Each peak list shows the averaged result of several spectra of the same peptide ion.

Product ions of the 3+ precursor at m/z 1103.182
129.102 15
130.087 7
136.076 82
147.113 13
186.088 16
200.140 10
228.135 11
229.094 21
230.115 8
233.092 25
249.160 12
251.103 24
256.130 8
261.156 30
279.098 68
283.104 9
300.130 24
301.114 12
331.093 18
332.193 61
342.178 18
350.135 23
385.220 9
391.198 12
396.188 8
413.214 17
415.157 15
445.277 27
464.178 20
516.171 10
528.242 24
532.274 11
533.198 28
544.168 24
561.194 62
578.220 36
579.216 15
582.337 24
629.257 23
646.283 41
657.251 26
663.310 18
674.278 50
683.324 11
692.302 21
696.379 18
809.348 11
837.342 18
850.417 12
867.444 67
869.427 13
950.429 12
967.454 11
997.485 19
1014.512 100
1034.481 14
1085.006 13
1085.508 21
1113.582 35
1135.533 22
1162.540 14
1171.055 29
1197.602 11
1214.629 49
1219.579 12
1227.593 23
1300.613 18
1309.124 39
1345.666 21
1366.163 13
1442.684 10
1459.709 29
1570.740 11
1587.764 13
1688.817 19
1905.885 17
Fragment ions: 147.113 y1, 261.156 y2, 332.193 y3, 445.277 y4, 582.337 y5, 696.379 y6, 867.444 y8, 1014.512 y9, 1113.582 y10, 1214.629 y11, 1345.666 y12, 1459.709 y13, 1587.764 y14, 1688.817 y15, 1034.481 y18++, 1085.006 y19++, 1135.533 y20++, 1171.055 y21++, 1227.593 y22++, 1309.124 y23++, 279.098 b2, 350.135 b3, 464.178 b4, 578.220 b5, 967.454 b8, 129.102 y1-H2O, 130.087 y1-NH3, 850.417 y8-NH3, 997.485 y9-NH3, 1197.602 y11-NH3, 1442.684 y13-NH3, 1570.740 y14-NH3, 1162.540 y21-NH3++, 1300.613 y23-NH3++, 561.194 b5-NH3, 674.278 b6-NH3, 837.342 b7-NH3, 950.429 b8-NH3, 251.103 a2, 186.088 AN internal, 200.140 NI-CO internal, 228.135 NI internal, 229.094 NN internal, 230.115 TQ internal, 233.092 MT internal, 300.130 ANN internal, 301.114 DAN internal, 342.178 NNI internal, 391.198 NIY internal, 413.214 ANNI internal, 415.157 DANN internal, 136.076 immonium Y, 579.216 b5 isotope, 1085.508 y19++ isotope
What it could be:
#1 YDANNIYLATTYSETQNMTVFGNNHIANK	high, 99%
PTMs: none
Chemical formula: C144H215N39O49S
Intensity explained: 79%
Backbone bonds with an ion: 24 of 28
Residues the ladder does not order: Y1-D2, Y12-E14, G22-N23

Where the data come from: The sample comes from Escherichia coli. The method of fragmentation was HCD.